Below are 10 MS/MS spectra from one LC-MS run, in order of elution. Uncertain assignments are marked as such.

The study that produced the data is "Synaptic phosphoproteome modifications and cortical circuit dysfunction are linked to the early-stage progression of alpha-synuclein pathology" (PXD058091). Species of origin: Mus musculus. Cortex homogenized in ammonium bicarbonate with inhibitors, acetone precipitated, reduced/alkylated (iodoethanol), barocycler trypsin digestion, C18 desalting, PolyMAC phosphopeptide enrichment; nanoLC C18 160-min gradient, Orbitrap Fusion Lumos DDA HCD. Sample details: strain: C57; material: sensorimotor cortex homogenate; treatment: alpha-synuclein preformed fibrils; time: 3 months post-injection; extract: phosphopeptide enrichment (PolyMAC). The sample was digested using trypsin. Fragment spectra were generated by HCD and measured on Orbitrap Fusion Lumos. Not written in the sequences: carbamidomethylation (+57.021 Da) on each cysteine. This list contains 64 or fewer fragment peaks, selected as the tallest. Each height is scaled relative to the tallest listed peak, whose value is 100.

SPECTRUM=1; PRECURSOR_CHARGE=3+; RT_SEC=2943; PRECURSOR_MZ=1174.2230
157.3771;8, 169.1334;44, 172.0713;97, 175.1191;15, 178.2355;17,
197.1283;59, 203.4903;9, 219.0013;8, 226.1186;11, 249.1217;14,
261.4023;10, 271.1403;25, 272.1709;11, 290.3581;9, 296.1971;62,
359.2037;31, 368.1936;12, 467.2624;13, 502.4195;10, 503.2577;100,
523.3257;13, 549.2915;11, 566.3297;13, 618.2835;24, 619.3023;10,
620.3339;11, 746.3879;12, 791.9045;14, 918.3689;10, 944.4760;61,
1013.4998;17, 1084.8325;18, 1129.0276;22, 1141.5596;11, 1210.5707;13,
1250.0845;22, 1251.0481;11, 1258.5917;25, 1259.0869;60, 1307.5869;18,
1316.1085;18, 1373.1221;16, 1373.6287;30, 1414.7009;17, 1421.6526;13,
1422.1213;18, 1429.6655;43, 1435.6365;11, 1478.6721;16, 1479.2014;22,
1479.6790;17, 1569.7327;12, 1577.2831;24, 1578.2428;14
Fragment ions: y_5 at 503.2577, b_2 at 172.0713, int. VPV at 296.1971, y_9 at 944.4760, y_24-98(2+) 13C at 1259.0869, y_3 at 359.2037, y_24-98(2+) at 1258.5917, b_3 at 271.1403, y_6 at 618.2835, y_24(2+) at 1307.5869, y_10-98 at 1013.4998, y_1 at 175.1191, b_6 at 566.3297, b_5 at 467.2624, int. PVVLN at 523.3257, b_4 at 368.1936, y_7 at 746.3879, b_22(2+) at 1141.5596
Best hit: GNVPVVLNNPYSENEQSPASGKQS[Phospho]PTKN[Deamidated]GSPSR, fairly confident
Cleavages seen: 13 of 32
Protein's organism: Mus musculus
Stretches of unproven order: G1-N2, L7-N9, P10-K22, Q23-S24, P25-T26, G29-S30, P31-S32

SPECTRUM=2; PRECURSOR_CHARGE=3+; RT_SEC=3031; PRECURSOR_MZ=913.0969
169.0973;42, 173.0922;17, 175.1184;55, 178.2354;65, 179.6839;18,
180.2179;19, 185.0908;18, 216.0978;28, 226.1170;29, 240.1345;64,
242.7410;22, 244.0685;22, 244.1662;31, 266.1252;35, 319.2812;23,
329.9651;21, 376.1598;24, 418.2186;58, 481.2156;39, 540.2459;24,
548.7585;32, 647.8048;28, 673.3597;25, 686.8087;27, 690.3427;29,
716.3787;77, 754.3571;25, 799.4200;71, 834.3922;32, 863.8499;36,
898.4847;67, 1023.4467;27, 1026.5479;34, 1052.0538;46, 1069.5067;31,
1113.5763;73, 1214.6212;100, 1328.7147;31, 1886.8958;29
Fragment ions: y_11-98 at 1214.6212, y_6 at 716.3787, y_10-98 at 1113.5763, y_7-98 at 799.4200, y_8-98 at 898.4847, y_3 at 418.2186, y_1 at 175.1184, b_4 at 481.2156, int. QH at 266.1252, y_9-98 at 1026.5479, b_9(2+) at 548.7585, y_18-17(2+) at 1069.5067, b_2 at 216.0978, y_11-18(2+) at 647.8048, b_13-18(2+) at 754.3571, b_9-17(2+) at 540.2459
Best hit: SQHQTKEEQSQITSQVT[Phospho]GQIGWR at M+1, fairly confident
Cleavages seen: 6 of 22
Protein's organism: Mus musculus
Stretches of unproven order: S1-Q2, H3-Q4, T5-Q9, S10-T17, G18-I20, G21-W22

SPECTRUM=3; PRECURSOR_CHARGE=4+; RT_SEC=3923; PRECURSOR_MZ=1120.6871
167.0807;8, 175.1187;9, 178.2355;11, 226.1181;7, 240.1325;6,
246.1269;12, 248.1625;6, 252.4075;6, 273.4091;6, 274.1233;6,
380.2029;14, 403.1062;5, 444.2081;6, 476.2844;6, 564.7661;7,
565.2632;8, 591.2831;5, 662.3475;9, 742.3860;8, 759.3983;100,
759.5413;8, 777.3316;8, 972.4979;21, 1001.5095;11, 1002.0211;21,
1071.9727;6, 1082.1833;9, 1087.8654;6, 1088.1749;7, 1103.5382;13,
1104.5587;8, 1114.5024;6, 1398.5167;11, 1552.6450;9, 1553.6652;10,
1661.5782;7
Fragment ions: -
Best hit: no confident match

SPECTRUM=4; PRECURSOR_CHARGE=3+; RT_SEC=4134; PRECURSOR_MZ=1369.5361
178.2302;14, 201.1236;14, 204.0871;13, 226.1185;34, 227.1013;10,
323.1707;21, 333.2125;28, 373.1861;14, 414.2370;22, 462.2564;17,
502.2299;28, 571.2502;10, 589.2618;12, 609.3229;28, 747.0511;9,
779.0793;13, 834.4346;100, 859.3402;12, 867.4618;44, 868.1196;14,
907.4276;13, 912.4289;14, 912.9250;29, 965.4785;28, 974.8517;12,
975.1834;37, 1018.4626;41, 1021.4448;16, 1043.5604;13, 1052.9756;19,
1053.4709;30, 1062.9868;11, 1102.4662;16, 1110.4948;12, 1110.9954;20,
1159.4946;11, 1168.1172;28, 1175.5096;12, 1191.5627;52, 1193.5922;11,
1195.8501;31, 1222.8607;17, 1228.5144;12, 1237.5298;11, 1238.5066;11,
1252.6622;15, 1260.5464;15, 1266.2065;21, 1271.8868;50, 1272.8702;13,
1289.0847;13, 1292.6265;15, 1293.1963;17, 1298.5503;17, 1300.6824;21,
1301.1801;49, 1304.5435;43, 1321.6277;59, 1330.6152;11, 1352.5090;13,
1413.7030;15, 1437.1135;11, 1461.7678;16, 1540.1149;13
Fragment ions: y_7 at 834.4346, y_10 at 1191.5627, y_18(2+) at 1018.4626, y_19-98(2+) 13C at 1053.4709, y_16(2+) 13C at 912.9250, y_8 at 965.4785, y_5 at 609.3229, int. PQFE at 502.2299, y_3 at 333.2125, b_4 at 414.2370, y_20-98(2+) 13C at 1110.9954, y_19-98(2+) at 1052.9756, y_4 at 462.2564, y_11 at 1292.6265, int. PQF at 373.1861, y_16(2+) at 912.4289, a_2 at 201.1236, int. PQFES at 589.2618, y_20-98(2+) at 1110.4948, y_20(2+) at 1159.4946
Best hit: DLKGPS[Phospho]SQEDES[Phospho]GGLEDS[Phospho]PDRGACSTPEMPQFESVK, doubtful / DLKGPSS[Phospho]QEDES[Phospho]GGLEDS[Phospho]PDRGACSTPEMPQFESVK, doubtful / DLKGPS[Phospho]S[Phospho]QEDESGGLEDS[Phospho]PDRGACSTPEMPQFESVK, doubtful
Localization is not certain.
Protein's organism: Mus musculus

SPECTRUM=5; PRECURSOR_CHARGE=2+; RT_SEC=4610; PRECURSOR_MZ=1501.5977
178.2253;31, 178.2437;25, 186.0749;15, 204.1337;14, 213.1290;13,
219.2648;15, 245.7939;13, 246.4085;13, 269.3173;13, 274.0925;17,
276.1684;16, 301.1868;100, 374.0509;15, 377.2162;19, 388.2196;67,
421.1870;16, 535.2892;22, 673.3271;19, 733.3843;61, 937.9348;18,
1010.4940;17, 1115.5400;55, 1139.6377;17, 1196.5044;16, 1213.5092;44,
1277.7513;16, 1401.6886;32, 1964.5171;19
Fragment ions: y_3 at 301.1868, y_4 at 388.2196, y_7 at 733.3843, y_11-98 at 1115.5400, y_11 at 1213.5092, y_5 at 535.2892, y_18-98(2+) at 937.9348, y_11-17 at 1196.5044, y_2 at 204.1337
Best hit: GYS[Phospho]YFTGSSPPLS[Phospho]PSTPS[Phospho]ESPTFSPGK, tentative / GY[Phospho]SYFTGSSPPLS[Phospho]PSTPS[Phospho]ESPTFSPGK, doubtful / GY[Phospho]S[Phospho]YFTGSSPPLSPSTPSES[Phospho]PTFSPGK, doubtful
Localization is not certain.

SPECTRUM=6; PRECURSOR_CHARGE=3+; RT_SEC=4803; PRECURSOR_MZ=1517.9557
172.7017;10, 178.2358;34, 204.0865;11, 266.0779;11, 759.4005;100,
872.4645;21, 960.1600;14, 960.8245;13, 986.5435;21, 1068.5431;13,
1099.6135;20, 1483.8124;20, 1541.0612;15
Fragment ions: -
Best hit: unassigned

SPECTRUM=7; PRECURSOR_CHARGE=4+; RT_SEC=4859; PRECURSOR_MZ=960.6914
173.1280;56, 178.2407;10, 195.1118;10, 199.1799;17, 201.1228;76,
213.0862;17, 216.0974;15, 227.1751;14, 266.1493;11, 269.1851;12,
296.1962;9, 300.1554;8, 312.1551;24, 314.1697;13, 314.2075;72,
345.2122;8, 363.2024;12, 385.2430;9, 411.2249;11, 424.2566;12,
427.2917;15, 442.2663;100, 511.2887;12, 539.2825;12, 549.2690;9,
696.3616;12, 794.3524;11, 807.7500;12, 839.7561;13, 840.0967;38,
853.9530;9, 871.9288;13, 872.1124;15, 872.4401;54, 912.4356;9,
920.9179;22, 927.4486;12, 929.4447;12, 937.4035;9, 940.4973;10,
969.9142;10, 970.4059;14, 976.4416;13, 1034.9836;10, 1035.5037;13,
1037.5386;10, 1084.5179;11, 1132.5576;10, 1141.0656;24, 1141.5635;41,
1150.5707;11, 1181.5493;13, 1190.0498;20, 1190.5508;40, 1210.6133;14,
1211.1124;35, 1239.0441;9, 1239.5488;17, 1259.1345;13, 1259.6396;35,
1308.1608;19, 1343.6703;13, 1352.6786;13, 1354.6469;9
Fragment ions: y_4 at 442.2663, b_2 at 201.1228, b_3 at 314.2075, a_2 at 173.1280, b_9 at 872.4401, y_22-98(2+) 13C at 1190.5508, int. PDV at 312.1551, y_17-98(2+) at 920.9179, y_22-98(2+) at 1190.0498, y_22(2+) 13C at 1239.5488, int. PD at 213.0862, int. LL-28 at 199.1799, int. TN at 216.0974, b_4 at 427.2917, int. LL at 227.1751, y_13-98 at 1352.6786, int. DVV at 314.1697, b_10 at 1035.5037, y_4-18 at 424.2566, y_5-98 at 511.2887, y_7-98 at 696.3616, int. PDVVQ at 539.2825, int. PDVV at 411.2249, y_7 at 794.3524, int. PP at 195.1118, y_17(2+) at 969.9142, y_22(2+) at 1239.0441, b_3-18 at 296.1962, int. LAD at 300.1554, y_3 at 345.2122
Best hit: SLLLADSN[Deamidated]GYTNLPDVVQPS[Phospho]HSPTENSKGQS[Phospho]PPTK, fairly confident
Cleavages seen: 10 of 34
Protein's organism: Mus musculus
Stretches of unproven order: S1-L2, A5-G9, T11-L13, P14-Q18, P19-K28, G29-S31, P33-K35

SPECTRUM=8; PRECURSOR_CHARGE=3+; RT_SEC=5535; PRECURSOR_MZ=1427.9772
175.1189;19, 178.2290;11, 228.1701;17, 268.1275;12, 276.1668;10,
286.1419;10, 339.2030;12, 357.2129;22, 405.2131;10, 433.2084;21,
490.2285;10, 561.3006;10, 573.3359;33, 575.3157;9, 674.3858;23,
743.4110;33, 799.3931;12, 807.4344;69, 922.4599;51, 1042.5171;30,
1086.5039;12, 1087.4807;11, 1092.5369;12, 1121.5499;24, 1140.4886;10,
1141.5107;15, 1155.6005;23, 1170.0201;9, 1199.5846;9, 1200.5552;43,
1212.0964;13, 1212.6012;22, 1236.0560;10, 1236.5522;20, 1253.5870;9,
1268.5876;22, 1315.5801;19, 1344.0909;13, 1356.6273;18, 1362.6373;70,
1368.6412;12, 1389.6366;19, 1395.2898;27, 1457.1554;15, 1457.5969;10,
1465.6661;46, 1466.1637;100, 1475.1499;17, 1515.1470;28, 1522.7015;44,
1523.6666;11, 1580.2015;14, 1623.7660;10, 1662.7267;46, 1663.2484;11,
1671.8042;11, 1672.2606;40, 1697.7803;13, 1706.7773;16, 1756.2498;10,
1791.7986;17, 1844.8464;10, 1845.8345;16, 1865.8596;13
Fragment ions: y_27-98(2+) at 1466.1637, y_7 at 807.4344, y_8 at 922.4599, y_14 at 1662.7267, y_28-98(2+) at 1522.7015, y_10 at 1200.5552, y_31-98(2+) at 1672.2606, y_5 at 573.3359, b_7-98 at 743.4110, b_10-98 at 1042.5171, y_27(2+) at 1515.1470, precursor-98(3+) at 1395.2898, b_22-98(2+) at 1121.5499, b_6 at 674.3858, b_11-98 at 1155.6005, b_3 at 357.2129, b_11-17 at 1236.5522, y_1 at 175.1189, y_11 at 1315.5801, b_27-18(2+) at 1475.1499, b_2 at 228.1701, y_16-98 13C at 1845.8345, y_29-98(2+) at 1580.2015, y_25-98(2+) at 1344.0909, b_3-18 at 339.2030, y_16-98 at 1844.8464, b_5 at 561.3006, b_10 at 1140.4886, y_23-98(2+) at 1236.0560, y_2 at 276.1668, int. KEF at 405.2131, b_11 at 1253.5870
Best hit: VKEFGIS[Phospho]PSDIPFSQ[Deamidated]GGGSRPDLS[Phospho]PSYDYDDFSPSITR, fairly confident
Cleavages seen: 14 of 37
Protein's organism: Mus musculus
Stretches of unproven order: V1-K2, F4-G5, S7-D10, P12-S24, P25-Y27, Y29-D30, F32-S33, P34-I36

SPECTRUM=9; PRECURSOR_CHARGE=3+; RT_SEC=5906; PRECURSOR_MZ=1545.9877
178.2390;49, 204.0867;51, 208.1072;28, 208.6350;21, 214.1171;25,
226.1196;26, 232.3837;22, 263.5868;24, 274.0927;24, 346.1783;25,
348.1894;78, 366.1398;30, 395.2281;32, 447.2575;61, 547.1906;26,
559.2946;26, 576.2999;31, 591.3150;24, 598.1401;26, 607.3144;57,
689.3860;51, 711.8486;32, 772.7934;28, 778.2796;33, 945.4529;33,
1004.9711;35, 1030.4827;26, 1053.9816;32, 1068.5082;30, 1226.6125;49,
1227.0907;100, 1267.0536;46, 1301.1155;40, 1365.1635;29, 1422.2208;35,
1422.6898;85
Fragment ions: y_12 at 1422.6898, y_3 at 348.1894, y_4 at 447.2575, y_6 at 689.3860, y_22-98(2+) at 1226.6125, y_22-17(2+) at 1267.0536, b_7-98 at 778.2796, y_12(2+) at 711.8486, y_5 at 576.2999, y_9 at 1068.5082, int. FPT at 346.1783
Best hit: ES[Phospho]ETFSDSS[Phospho]PIEIIDEFPTFVS[Phospho]AKDDSPKEYTDLEVSNK, doubtful / ES[Phospho]ETFSDSS[Phospho]PIEIIDEFPT[Phospho]FVSAKDDSPKEYTDLEVSNK, doubtful / ES[Phospho]ETFSDS[Phospho]SPIEIIDEFPTFVS[Phospho]AKDDSPKEYTDLEVSNK, doubtful
Localization is not certain.

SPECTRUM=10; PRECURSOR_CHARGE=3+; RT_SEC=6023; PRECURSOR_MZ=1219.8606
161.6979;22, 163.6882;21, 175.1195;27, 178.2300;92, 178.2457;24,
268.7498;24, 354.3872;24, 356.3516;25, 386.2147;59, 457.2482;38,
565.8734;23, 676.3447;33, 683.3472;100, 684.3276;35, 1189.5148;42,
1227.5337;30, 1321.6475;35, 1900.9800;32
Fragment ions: y_6 at 683.3472, y_3 at 386.2147, y_10 at 1189.5148, y_4 at 457.2482, y_1 at 175.1195
Best hit: LTYSQETCENLQEMLGELFT[Phospho]PVET[Phospho]PEAPNR at M+1, doubtful / LTYS[Phospho]QETCENLQEMLGELFTPVET[Phospho]PEAPNR at M+1, doubtful / LT[Phospho]YSQETCENLQEMLGELFTPVET[Phospho]PEAPNR at M+1, doubtful
Localization is not certain.